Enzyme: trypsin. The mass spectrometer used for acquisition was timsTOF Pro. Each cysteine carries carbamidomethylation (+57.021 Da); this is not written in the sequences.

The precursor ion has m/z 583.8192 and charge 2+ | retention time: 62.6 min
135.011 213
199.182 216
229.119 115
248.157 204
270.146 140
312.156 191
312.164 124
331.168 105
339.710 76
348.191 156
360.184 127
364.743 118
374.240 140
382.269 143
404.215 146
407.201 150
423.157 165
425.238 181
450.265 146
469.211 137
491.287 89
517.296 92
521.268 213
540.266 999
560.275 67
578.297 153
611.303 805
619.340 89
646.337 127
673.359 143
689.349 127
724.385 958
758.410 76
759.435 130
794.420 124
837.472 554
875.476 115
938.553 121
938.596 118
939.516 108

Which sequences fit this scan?
DITLLAYETK [99%]

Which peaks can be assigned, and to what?
540.266 = y4, 724.385 = y6, 611.303 = y5, 837.472 = y7, 248.157 = y2, 312.156 = b3-H2O, 425.238 = b4-H2O, 348.191 = internal LAY, 229.119 = b2, 517.296 = y9-H2O^2

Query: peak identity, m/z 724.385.
It is y6 at m/z 724.385: the last 6 residues (LAYETK), charge 1+.